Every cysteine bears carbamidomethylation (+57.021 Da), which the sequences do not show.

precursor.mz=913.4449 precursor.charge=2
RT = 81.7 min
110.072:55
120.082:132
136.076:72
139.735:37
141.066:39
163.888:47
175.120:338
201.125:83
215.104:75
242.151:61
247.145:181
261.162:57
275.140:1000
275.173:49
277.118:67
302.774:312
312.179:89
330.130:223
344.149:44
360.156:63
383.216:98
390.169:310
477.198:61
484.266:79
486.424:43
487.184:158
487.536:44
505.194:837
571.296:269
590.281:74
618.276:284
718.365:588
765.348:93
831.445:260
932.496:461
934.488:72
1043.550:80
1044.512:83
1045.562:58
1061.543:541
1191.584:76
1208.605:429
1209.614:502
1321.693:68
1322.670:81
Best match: (fo)-FVDDLFETIFSTAHR, more likely than not, 80%
Measured neutral mass: 1824.875 Da
Fragment ions:
110.072:55 <H immonium>
120.082:132 <F immonium>
136.076:72 <?>
139.735:37 <?>
141.066:39 <?>
163.888:47 <?>
175.120:338 <y(1)>
201.125:83 <?>
215.104:75 <int VD>
242.151:61 <?>
247.145:181 <a(2)>
261.162:57 <int LF>
275.140:1000 <b(2)>
275.173:49 <?>
277.118:67 <int FE>
302.774:312 <?>
312.179:89 <y(2)>
330.130:223 <int VDD>
344.149:44 <int DDL>
360.156:63 <?>
383.216:98 <y(3)>
390.169:310 <b(3)>
477.198:61 <a(4)>
484.266:79 <y(4)>
486.424:43 <?>
487.184:158 <b(4)-H2O>
487.536:44 <?>
505.194:837 <b(4)>
571.296:269 <y(5)>
590.281:74 <a(5)>
618.276:284 <b(5)>
718.365:588 <y(6)>
765.348:93 <b(6)>
831.445:260 <y(7)>
932.496:461 <y(8)>
934.488:72 <?>
1043.550:80 <?>
1044.512:83 <y(9)-NH3>
1045.562:58 <?>
1061.543:541 <y(9)>
1191.584:76 <y(10)-NH3>
1208.605:429 <y(10)>
1209.614:502 <y(10) isotope>
1321.693:68 <y(11)>
1322.670:81 <?>

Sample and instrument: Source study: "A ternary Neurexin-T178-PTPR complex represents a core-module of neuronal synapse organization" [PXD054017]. Species listed for the study: Mus musculus and Rattus norvegicus. Protein cleavage by trypsin. Fragmentation = HCD.